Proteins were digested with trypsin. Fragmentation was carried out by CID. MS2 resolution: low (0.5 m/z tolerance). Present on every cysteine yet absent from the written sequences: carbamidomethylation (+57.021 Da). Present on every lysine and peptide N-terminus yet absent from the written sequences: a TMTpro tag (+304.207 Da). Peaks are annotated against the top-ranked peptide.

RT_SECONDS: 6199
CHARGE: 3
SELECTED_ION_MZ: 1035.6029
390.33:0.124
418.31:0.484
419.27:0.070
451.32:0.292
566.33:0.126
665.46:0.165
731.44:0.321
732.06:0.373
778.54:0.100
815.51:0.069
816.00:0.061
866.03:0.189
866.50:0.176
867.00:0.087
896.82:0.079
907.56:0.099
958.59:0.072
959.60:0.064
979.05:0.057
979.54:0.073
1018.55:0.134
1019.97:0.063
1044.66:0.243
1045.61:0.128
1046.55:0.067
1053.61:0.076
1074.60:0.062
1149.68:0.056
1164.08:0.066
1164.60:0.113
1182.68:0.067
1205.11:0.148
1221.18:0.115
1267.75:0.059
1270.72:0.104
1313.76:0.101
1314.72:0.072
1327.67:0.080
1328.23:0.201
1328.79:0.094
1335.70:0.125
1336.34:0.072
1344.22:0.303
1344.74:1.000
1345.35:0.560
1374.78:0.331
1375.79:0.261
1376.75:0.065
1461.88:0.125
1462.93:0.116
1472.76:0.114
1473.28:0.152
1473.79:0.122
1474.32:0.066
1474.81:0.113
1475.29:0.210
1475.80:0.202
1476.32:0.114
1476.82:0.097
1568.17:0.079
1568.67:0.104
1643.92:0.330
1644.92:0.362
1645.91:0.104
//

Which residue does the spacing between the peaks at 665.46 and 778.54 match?
gap=113.08; residue=leucine or isoleucine (L/I); residue mass=113.08

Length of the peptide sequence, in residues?
Number of residues: 21.

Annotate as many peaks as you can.
451.32 → y(1)
566.33 → y(2)
665.46 → y(3)
778.54 → y(4)
907.56 → y(5)
1374.78 → y(9)
1475.80 → y(10)
1643.92 → y(12)
1074.60 → y(14)++
1344.74 → y(20)++
896.82 → y(20)+++
418.31 → b(1)
958.59 → b(7)
1461.88 → b(9)
731.44 → b(9)++
815.51 → b(11)++
866.03 → b(12)++
979.54 → b(14)++
1164.60 → b(17)++
1221.18 → b(18)++
1270.72 → b(19)++
1328.23 → b(20)++
1018.55 → y(6)-NH3
390.33 → a(1)
419.27 → b(1) 13C
1375.79 → y(9) 13C
1462.93 → b(9) 13C
1644.92 → y(12) 13C

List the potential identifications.
IPGGLSEAKPATPEIQEIVDK
Match probability: 99%

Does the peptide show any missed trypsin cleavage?
No.